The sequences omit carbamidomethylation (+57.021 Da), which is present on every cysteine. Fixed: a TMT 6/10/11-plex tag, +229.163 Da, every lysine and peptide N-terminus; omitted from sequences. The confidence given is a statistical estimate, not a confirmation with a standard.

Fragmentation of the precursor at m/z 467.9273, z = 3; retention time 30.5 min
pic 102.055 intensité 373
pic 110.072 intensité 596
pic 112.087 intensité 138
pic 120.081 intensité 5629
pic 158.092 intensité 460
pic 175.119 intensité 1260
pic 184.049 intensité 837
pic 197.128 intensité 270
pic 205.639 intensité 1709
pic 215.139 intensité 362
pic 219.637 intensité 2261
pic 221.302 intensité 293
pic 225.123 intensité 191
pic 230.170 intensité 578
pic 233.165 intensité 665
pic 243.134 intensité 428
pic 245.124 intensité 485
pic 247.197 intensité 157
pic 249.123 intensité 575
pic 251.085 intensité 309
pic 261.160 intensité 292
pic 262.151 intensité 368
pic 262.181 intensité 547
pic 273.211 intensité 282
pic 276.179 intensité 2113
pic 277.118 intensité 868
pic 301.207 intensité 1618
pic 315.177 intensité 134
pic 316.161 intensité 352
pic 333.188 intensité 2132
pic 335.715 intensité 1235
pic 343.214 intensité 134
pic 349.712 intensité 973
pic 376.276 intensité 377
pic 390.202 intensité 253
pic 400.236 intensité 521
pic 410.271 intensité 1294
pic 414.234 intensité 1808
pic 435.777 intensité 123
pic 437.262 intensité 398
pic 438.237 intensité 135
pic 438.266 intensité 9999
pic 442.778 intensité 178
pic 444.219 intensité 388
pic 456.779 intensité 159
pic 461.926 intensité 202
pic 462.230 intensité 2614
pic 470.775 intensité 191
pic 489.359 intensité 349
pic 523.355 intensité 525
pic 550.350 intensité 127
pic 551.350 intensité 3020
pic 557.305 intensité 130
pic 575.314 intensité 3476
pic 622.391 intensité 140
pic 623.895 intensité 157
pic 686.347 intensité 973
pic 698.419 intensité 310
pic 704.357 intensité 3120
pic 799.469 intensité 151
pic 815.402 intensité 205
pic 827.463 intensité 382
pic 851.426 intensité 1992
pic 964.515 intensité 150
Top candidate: AHLFELEASR, 0.99
Modified residues: only the fixed ones | Molecular formula: C60[13C]4H101N16[15N]O18 | Calculated mass: 1400.7615 Da | Precursor error: -1.0 ppm | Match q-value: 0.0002 | Protein's organism: Oceanidesulfovibrio marinus | Neutral mass: 1400.760 Da | Residues whose order the peaks leave open: none
What each peak is:
immonium E	102.06
immonium H	110.07
immonium R-NH3	112.09
immonium F	120.08
y1-NH3	158.09
y1	175.12
internal EL-CO	215.14
b2++	219.64
internal EL-H2O	225.12
tag ion	230.17
internal LF-CO	233.17
internal EL	243.13
y2-NH3	245.12
internal FE-CO	249.12
internal LF	261.16
y2	262.15
a1	273.21
b3++	276.18
internal FE	277.12
b1	301.21
y3-H2O	315.18
y3-NH3	316.16
y3	333.19
b4++	349.71
internal LFE	390.20
a2	410.27
b5++	414.23
b2	438.27
y4-H2O	444.22
precursor-H2O+++	461.93
y4	462.23
b6++	470.78
a3	523.36
b3	551.35
y5-H2O	557.31
y5	575.31
y6-H2O	686.35
b4	698.42
y6	704.36
a5	799.47
b5	827.46
y7	851.43
y8	964.52

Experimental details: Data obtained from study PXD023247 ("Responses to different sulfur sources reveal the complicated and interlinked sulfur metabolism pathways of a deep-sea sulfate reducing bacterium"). The sample material stems from Oceanidesulfovibrio marinus. Sample details: run type: fraction series; strain: CS1; material: cells. enzyme=trypsin. Instrument: Q Exactive Plus (fragmentation by HCD).